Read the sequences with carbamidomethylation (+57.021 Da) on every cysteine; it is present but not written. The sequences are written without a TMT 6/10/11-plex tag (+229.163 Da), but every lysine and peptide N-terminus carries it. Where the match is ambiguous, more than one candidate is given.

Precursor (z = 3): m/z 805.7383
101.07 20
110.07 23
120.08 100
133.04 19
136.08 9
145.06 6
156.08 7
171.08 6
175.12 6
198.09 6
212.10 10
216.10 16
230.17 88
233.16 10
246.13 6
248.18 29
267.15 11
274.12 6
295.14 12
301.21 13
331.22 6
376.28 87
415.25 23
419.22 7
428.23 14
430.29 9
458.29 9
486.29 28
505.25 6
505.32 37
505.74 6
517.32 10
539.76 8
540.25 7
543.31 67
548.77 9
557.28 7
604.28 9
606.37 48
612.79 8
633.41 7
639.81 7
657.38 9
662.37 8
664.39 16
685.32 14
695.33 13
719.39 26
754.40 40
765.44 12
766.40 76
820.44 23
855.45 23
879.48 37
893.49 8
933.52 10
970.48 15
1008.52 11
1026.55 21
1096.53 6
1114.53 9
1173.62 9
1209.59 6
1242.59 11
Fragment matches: 101.07 Q immonium, 120.08 F immonium, 133.04 C(cam) immonium, 198.09 internal TGG-18, 216.10 internal TGG, 230.17 whole tag, 331.22 b1, 376.28 y1, 430.29 b2, 517.32 b3, 662.37 y4, 664.39 b4, 719.39 y5, 765.44 b5, 820.44 y6, 893.49 b6, 933.52 y7, 1008.52 b7, 1209.59 b9
ID: TVSFTQDSNCLLTGGNDK
Probability correct: 90%
Chemical formula: C96[13C]8H169N25[15N]2O36S
Calculated mass: 2414.2153 Da
From protein: Serine-threonine kinase receptor-associated protein (STRAP, I3K4L5)
Location: 140-157
Order taken from the database: S8-N9, C10-L11, G15-D17

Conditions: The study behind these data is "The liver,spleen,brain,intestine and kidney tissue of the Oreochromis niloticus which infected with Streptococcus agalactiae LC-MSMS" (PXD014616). Sample organism: Oreochromis niloticus niloticus. Experimental condition: fraction: 10. Protease used: trypsin. Instrument and fragmentation method: Q Exactive, HCD.